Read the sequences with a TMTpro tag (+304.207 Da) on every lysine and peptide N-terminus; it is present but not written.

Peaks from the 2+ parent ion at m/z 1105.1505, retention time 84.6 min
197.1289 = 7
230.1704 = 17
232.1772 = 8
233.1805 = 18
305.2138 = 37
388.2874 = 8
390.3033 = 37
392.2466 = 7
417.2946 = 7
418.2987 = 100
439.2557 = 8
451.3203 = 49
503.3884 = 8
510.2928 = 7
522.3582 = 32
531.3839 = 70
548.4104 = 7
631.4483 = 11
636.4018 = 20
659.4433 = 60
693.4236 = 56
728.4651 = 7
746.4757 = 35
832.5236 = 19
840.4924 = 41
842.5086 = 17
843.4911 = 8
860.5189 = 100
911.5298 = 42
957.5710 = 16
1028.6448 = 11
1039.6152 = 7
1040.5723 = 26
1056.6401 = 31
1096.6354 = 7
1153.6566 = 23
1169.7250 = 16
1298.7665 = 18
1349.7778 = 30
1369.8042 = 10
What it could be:
1. LLQSNPVLEAFGNAK | 99%
Mods: only the fixed ones | Theoretical neutral mass: 2208.2763 Da | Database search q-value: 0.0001 | Residues whose order the peaks leave open: none
What each peak is:
197.1289	internal-PV
305.2138	cleaved tag
390.3033	a1
418.2987	b1
439.2557	internal-PVLE
451.3203	y1
503.3884	a2
510.2928	internal-PVLEA
522.3582	y2
531.3839	b2
631.4483	a3
636.4018	y3
659.4433	b3
693.4236	y4
728.4651	b4-H2O
746.4757	b4
832.5236	a5
840.4924	y5
842.5086	b5-H2O
843.4911	b5-NH3
860.5189	b5
911.5298	y6
957.5710	b6
1028.6448	a7
1039.6152	b7-NH3
1040.5723	y7
1056.6401	b7
1096.6354	prec-NH3^2+
1153.6566	y8
1169.7250	b8
1298.7665	b9
1349.7778	y10
1369.8042	b10

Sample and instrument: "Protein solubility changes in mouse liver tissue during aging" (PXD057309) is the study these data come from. organism=Mus musculus. Recorded for this sample: run type: fraction series; material: liver; fraction: 15. Protease used: trypsin. Acquisition: HCD on Orbitrap Exploris 480.